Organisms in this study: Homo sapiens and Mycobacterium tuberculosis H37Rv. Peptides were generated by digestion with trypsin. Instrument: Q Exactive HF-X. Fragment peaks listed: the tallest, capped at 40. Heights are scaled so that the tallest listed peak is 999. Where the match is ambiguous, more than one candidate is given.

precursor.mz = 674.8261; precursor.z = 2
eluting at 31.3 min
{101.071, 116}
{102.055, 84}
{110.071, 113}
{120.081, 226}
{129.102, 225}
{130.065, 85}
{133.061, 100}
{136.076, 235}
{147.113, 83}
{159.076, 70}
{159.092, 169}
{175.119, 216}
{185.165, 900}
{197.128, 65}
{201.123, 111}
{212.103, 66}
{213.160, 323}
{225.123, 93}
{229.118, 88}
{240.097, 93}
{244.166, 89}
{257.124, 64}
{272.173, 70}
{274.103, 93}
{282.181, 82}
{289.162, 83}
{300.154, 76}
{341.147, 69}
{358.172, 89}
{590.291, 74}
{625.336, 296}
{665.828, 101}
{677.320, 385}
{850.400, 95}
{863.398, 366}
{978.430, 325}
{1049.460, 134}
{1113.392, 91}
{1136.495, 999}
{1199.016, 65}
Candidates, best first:
#1 VISADWSTAENR, probability 99%
Modified residues: none
Monoisotopic mass: 1347.6419 Da
Explained intensity: 64%
Backbone bonds with an ion: 8 of 11
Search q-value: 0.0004
Protein: FAD-containing monooxygenase EthA (ethA, P9WNF9)
Protein positions: 104-115
Residues whose order the peaks leave open: V1-I2, T8-E10
Interpreted peaks:
m/z 102.06: E immonium
m/z 159.08: int SA
m/z 159.09: W immonium
m/z 175.12: y_1
m/z 185.17: a_2
m/z 201.12: int IS
m/z 213.16: b_2
m/z 274.10: int SAD
m/z 282.18: b_3-H2O
m/z 289.16: y_2
m/z 590.29: y_5
m/z 665.83: p-H2O++
m/z 677.32: y_6
m/z 863.40: y_7
m/z 978.43: y_8
m/z 1049.46: y_9
m/z 1136.50: y_10